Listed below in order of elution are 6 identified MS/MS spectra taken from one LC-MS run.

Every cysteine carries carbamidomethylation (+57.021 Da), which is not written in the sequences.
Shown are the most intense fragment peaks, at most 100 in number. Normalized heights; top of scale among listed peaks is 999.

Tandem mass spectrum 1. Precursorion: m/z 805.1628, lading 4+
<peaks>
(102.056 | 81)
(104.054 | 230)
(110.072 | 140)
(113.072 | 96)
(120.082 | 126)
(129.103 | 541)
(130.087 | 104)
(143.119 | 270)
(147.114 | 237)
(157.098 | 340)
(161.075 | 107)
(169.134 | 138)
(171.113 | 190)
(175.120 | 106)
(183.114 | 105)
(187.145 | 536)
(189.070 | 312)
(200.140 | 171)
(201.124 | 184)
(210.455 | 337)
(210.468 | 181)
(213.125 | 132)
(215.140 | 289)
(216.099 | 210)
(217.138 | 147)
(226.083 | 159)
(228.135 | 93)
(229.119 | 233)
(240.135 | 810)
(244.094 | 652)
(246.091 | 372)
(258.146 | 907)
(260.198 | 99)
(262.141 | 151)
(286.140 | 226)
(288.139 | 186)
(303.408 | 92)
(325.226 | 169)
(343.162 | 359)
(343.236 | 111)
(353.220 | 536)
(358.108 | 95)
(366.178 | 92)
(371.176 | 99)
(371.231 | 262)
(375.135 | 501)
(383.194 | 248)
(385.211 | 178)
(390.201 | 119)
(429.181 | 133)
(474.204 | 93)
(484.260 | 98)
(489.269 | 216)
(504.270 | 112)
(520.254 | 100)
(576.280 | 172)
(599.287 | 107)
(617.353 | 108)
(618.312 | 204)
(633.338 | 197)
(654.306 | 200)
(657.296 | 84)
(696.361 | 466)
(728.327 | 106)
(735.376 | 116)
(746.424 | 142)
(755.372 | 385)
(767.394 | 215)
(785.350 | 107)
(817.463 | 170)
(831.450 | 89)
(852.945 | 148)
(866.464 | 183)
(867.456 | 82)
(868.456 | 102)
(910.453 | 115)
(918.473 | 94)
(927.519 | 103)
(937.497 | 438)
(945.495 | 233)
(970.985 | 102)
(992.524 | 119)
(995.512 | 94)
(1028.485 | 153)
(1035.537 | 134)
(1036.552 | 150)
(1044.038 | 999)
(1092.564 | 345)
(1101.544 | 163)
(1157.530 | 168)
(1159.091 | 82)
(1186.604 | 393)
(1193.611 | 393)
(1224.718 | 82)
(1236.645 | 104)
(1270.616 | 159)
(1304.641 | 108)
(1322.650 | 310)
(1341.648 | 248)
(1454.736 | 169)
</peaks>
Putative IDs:
1. GVTIMNEVGLDPGIDHLLALECIHEVQDK via the M+2 peak (probable, 95%)
Modified residues: only the fixed ones
Formula: C139H227N37O46S2
Annotation: 102.056 Imm-E | 104.054 Imm-M | 110.072 Imm-H | 129.103 a2 | 130.087 y1-NH3 | 143.119 int. GL-CO | 147.114 y1 | 157.098 b2 | 171.113 int. GL | 183.114 int. VT-H2O | 187.145 int. TI-CO | 200.140 int. VQ-CO | 201.124 int. VT | 215.140 int. TI | 216.099 int. NE-CO | 226.083 int. NE-H2O | 228.135 int. VQ | 229.119 int. EV | 240.135 b3-H2O | 244.094 int. NE | 246.091 int. MN | 258.146 b3 | 262.141 y2 | 286.140 int. EVG | 343.162 int. NEV | 343.236 a4 | 353.220 b4-H2O | 366.178 int. IDH | 371.231 b4 | 375.135 int. MNE | 383.194 int. GLDP | 385.211 int. VGLD | 390.201 y3 | 474.204 int. MNEV | 484.260 b5-H2O | 489.269 y4 | 520.254 int. PGIDH | 599.287 b6-NH3 | 618.312 y5 | 633.338 int. PGIDHL | 696.361 y18+++ | 728.327 b7-NH3 | 755.372 y6 | 852.945 y14++ | 868.456 y7 | 910.453 y15++ | 995.512 y17++ | 1028.485 y8 | 1044.038 y18++ | 1101.544 y19++ | 1157.530 y9 | 1186.604 y21++ | 1270.616 y10 | 1341.648 y11 | 1454.736 y12

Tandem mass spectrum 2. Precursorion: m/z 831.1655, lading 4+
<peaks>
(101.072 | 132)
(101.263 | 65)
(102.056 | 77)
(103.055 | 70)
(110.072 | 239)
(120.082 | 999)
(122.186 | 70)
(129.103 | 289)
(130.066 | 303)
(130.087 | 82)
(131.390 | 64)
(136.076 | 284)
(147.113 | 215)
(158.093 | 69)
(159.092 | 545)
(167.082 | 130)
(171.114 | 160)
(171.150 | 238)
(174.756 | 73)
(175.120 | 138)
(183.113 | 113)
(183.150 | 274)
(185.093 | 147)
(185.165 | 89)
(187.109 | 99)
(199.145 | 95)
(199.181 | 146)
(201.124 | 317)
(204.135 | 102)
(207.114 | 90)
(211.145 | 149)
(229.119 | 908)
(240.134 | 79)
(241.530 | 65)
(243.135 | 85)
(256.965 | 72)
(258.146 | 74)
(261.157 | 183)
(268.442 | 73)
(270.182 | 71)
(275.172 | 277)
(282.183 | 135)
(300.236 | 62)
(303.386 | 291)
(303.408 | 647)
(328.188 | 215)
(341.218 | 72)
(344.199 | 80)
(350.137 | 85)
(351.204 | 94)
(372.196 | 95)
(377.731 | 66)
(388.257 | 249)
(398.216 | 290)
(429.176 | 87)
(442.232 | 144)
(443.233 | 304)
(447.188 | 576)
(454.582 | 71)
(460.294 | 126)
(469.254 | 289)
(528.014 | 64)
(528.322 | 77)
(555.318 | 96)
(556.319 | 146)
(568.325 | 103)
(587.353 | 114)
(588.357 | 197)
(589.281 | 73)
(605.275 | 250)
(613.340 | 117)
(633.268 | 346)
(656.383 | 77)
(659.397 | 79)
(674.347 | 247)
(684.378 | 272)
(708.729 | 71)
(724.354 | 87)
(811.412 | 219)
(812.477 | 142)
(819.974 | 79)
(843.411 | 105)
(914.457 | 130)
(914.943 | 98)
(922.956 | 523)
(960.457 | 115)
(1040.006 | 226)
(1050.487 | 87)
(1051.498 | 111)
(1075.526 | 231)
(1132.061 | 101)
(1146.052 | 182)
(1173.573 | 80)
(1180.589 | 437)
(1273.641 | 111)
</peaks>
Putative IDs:
1. LDVPSFDWPIASFPEYRYPLDENVAHNK via the M+2 peak (confident, 99%)
Modified residues: none
Formula: C155H219N37O45
Annotation: 102.056 Imm-E | 110.072 Imm-H | 120.082 Imm-F | 129.103 y1-H2O | 130.087 y1-NH3 | 136.076 Imm-Y | 147.113 y1 | 159.092 Imm-W | 201.124 a2 | 229.119 b2 | 261.157 y2 | 282.183 int. PIA | 328.188 b3 | 350.137 int. SFD | 398.216 y3 | 447.188 int. PSFD | 469.254 y4 | 568.325 y5 | 613.340 int. PIASFP | 633.268 int. PSFDW | 811.412 y7 | 922.956 y15++ | 960.457 b8 | 1040.006 y17++ | 1075.526 y18++ | 1132.061 y19++ | 1180.589 y20++ | 1273.641 y21++

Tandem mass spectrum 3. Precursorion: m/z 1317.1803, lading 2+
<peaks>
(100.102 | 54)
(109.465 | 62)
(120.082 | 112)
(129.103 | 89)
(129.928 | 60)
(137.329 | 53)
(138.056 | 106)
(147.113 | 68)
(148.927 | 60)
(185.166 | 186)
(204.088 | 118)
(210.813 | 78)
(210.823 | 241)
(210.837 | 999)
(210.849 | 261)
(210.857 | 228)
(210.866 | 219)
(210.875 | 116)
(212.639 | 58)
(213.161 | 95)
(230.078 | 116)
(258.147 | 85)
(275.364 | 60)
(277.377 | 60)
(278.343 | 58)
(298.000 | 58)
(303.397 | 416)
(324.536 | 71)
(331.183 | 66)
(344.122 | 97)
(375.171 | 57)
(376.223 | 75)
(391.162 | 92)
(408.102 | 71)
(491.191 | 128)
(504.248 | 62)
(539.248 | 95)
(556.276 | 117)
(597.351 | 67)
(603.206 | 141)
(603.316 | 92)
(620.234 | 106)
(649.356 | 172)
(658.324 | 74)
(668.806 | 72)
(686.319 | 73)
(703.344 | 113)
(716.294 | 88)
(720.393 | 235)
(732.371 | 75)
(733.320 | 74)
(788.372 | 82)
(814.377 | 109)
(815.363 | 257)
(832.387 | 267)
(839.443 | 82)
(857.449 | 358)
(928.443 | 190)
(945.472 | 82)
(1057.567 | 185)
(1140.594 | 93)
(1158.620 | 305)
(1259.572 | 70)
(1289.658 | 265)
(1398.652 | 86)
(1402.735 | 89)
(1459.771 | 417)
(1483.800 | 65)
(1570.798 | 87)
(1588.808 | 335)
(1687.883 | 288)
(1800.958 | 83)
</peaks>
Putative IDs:
1. VINDNFEIVEGLMTTVHATTATQK via the M+1 peak (confident, 99%)
Modified residues: none
Formula: C114H186N30O39S
Annotation: 120.082 Imm-F | 129.103 y1-H2O | 147.113 y1 | 185.166 a2 | 213.161 b2 | 230.078 int. ND | 258.147 y2-NH3 | 344.122 int. NDN | 376.223 y3 | 391.162 int. NFE | 491.191 int. NDNF | 504.248 int. NFEI | 539.248 b5-NH3 | 556.276 b5 | 649.356 y6 | 686.319 b6-NH3 | 703.344 b6 | 720.393 y7 | 814.377 b7-H2O | 815.363 b7-NH3 | 832.387 b7 | 839.443 y8-H2O | 857.449 y8 | 928.443 b8-NH3 | 945.472 b8 | 1057.567 y10 | 1140.594 y11-H2O | 1158.620 y11 | 1289.658 y12 | 1402.735 y13 | 1459.771 y14 | 1570.798 y15-H2O | 1588.808 y15 | 1687.883 y16 | 1800.958 y17

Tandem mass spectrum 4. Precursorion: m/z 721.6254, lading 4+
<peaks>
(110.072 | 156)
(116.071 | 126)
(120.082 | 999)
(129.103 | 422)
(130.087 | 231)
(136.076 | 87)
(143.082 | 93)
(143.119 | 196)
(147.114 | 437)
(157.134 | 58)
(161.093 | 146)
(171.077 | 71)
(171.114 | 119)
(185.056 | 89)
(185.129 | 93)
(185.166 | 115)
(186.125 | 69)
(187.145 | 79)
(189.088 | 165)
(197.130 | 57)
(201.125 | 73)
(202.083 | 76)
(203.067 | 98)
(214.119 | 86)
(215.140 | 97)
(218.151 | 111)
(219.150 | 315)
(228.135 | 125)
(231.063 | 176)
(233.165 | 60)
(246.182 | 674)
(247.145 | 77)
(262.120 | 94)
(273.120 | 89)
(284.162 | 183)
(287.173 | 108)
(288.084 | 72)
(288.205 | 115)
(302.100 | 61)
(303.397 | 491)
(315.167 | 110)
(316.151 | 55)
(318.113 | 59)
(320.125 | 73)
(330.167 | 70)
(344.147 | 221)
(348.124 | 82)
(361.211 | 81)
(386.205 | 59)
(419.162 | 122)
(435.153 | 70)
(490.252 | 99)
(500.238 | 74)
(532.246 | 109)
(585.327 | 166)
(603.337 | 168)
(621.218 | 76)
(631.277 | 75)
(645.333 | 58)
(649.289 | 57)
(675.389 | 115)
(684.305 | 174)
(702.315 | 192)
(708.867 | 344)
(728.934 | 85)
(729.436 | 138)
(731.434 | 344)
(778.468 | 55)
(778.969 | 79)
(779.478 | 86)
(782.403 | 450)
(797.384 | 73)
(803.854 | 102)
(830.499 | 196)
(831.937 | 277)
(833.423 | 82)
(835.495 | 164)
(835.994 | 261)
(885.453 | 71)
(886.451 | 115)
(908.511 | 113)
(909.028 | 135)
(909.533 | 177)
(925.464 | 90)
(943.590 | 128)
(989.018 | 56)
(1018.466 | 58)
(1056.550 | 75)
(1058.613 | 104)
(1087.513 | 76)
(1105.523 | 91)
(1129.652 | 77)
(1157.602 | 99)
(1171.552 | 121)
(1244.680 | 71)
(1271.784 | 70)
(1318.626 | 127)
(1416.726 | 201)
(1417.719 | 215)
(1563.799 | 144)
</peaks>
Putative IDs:
1. STLTDMAIASGGIVFGDDADLVKLEDVK via the M+3 peak (confident, 99%)
Modified residues: none
Formula: C125H206N30O45S
Annotation: 120.082 Imm-F | 129.103 y1-H2O | 130.087 y1-NH3 | 143.119 int. GI-CO | 147.114 y1 | 157.134 int. AI-CO | 161.093 a2 | 171.077 b2-H2O | 171.114 int. GI | 185.129 int. AI | 187.145 int. TL-CO | 189.088 b2 | 197.130 int. TL-H2O | 202.083 int. SGG | 203.067 int. DD-CO | 215.140 int. TL | 219.150 int. VF-CO | 228.135 int. GGI | 231.063 int. DD | 246.182 y2 | 247.145 int. VF | 273.120 int. ASGG | 284.162 b3-H2O | 288.084 int. GDD | 302.100 int. DDA | 315.167 int. SGGI | 318.113 int. DMA | 320.125 int. FGD | 330.167 int. LTD | 344.147 int. EDV | 348.124 int. TDM | 361.211 y3 | 419.162 int. TDMA | 435.153 int. FGDD | 490.252 y4 | 500.238 b5-H2O | 585.327 y5-H2O | 603.337 y5 | 631.277 b6-H2O | 649.289 b6 | 702.315 b7-H2O | 708.867 y13++ | 731.434 y6 | 782.403 y14++ | 830.499 y7 | 831.937 y15++ | 943.590 y8 | 989.018 y19++ | 1058.613 y9 | 1087.513 b12-H2O | 1105.523 b12 | 1129.652 y10 | 1244.680 y11 | 1416.726 y13 | 1417.719 y13 isotope | 1563.799 y14

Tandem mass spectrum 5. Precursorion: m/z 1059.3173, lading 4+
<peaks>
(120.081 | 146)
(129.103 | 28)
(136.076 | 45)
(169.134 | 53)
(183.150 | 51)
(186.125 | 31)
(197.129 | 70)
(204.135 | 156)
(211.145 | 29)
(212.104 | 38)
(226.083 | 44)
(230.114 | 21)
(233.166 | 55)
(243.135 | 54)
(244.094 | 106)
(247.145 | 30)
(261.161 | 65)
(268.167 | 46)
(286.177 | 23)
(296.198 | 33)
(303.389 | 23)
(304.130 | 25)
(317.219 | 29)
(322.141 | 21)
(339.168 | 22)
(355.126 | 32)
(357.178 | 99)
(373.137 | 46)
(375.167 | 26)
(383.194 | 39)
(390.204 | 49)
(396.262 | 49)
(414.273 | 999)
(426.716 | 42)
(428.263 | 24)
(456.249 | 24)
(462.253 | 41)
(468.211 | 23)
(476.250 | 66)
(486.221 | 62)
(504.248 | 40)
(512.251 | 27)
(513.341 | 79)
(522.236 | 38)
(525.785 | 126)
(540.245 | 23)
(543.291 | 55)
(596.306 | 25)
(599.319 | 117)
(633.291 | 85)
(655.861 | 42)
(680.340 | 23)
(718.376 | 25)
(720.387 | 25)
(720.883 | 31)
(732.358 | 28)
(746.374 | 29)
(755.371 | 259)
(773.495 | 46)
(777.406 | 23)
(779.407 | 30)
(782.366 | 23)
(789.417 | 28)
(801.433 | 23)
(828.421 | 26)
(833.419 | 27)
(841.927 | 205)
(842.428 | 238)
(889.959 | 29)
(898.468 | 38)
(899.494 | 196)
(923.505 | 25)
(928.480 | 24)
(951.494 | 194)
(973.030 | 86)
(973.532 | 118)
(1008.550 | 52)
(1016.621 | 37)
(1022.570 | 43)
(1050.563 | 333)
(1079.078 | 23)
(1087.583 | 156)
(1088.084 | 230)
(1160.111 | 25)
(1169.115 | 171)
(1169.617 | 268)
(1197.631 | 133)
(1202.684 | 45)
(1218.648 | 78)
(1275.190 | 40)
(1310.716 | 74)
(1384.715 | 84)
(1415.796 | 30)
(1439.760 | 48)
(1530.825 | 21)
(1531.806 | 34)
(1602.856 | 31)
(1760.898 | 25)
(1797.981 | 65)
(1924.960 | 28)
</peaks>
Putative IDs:
1. SAIRDPDPVVFLENELVYGTAFPVADNVADKDFLVPIGK via the M+3 peak (confident, 99%)
Modified residues: none
Formula: C195H300N46O59
Annotation: 120.081 Imm-F | 129.103 y1-H2O | 136.076 Imm-Y | 169.134 int. PV-CO | 183.150 int. PI-CO | 186.125 y2-H2O | 197.129 int. PV | 204.135 y2 | 211.145 int. PI | 212.104 int. GTA-H2O | 226.083 int. EN-H2O | 230.114 int. GTA | 233.166 int. FL-CO | 243.135 int. LE | 244.094 int. EN | 247.145 int. VF | 261.161 int. FL | 268.167 int. PVA | 296.198 int. PVV | 304.130 int. YGT-H2O | 317.219 y3 | 322.141 int. YGT | 339.168 int. LEN-H2O | 355.126 int. ENE-H2O | 357.178 int. LEN | 373.137 int. ENE | 383.194 int. PVAD | 390.204 int. FLE | 396.262 y4-H2O | 414.273 y4 | 426.716 b8++ | 428.263 b4 | 456.249 int. NELV | 476.250 b9++ | 486.221 int. LENE | 504.248 int. FLEN | 513.341 y5 | 525.785 b10++ | 543.291 b5 | 596.306 int. PVADNV | 599.319 b11++ | 655.861 b12++ | 720.387 b13++ | 720.883 b13++ isotope | 755.371 b7 | 773.495 y7 | 777.406 b14++ | 801.433 y15++ | 833.419 b15-NH3++ | 841.927 b15++ | 842.428 b15++ isotope | 889.959 b16-NH3++ | 898.468 b16++ | 899.494 y17++ | 951.494 b9 | 973.030 y18++ | 973.532 y18++ isotope | 1008.550 y19++ | 1016.621 y9 | 1022.570 a10 | 1050.563 b10 | 1079.078 y21-NH3++ | 1087.583 y21++ | 1088.084 y21++ isotope | 1160.111 y22-H2O++ | 1169.115 y22++ | 1169.617 y22++ isotope | 1197.631 b11 | 1202.684 y11 | 1218.648 y23++ | 1275.190 y24++ | 1310.716 b12 | 1415.796 y13 | 1439.760 b13 | 1530.825 y14 | 1797.981 y17

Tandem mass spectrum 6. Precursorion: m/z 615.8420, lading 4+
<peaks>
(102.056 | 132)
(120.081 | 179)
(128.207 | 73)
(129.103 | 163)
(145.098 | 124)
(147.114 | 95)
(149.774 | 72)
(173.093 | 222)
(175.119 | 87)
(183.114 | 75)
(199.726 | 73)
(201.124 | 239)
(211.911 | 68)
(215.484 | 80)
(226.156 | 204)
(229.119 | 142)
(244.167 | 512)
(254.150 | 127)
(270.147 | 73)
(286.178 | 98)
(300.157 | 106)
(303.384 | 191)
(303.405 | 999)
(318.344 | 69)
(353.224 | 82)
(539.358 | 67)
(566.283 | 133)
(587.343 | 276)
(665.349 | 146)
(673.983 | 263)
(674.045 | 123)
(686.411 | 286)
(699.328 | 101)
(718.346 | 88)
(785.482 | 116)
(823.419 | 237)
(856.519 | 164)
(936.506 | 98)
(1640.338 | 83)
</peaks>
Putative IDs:
1. TAITDASGVASLLTTAEAVVTEIPK via the M+2 peak (probable, 90%)
Modified residues: none
Formula: C107H184N26O39
Annotation: 102.056 Imm-E | 129.103 y1-H2O | 145.098 a2 | 147.114 y1 | 173.093 b2 | 226.156 y2-H2O | 244.167 y2 | 286.178 b3 | 300.157 int. EAV | 587.343 y5 | 686.411 y6 | 699.328 b8-H2O | 785.482 y7 | 856.519 y8

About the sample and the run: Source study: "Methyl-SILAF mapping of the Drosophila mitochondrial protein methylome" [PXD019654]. The analysed material came from Drosophila melanogaster. Proteins were cut into peptides with trypsin. Which fragmentation method? HCD.